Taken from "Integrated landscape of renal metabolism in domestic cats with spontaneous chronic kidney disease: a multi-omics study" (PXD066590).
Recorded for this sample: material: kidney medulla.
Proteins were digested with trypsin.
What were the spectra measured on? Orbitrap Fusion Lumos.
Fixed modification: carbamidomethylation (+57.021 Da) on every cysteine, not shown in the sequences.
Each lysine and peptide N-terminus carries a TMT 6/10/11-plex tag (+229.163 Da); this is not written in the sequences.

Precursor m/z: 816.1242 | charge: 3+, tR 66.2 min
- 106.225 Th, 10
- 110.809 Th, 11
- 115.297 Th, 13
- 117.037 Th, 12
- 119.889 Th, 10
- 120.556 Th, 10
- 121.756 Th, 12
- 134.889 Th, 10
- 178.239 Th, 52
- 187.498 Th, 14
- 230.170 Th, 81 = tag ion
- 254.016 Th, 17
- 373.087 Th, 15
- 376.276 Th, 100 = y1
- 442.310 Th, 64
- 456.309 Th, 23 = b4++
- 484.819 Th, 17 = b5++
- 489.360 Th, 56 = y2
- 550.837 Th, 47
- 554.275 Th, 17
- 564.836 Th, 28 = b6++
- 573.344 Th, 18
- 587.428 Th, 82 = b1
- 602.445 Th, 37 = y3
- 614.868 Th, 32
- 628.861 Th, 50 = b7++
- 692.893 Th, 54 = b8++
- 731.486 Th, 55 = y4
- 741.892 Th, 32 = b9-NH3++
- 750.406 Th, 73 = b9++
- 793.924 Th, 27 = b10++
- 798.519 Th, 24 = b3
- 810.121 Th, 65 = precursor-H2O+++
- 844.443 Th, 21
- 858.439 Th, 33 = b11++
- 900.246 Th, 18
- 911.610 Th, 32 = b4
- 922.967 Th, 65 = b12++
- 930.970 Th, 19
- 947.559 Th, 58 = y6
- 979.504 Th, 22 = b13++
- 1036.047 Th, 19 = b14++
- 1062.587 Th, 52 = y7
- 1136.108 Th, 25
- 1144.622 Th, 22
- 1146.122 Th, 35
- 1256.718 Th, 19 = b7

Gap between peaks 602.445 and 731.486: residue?
The distance between the peaks is 129.041, which fits the residue mass of glutamate (E), 129.043.

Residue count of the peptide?
Number of residues: 15.

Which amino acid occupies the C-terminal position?
K, that is, lysine.

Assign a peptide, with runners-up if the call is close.
KPNIGCQQDSEELLK
Chance of being right: 99%

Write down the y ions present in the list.
y1, y2, y3, y4, y6 and y7.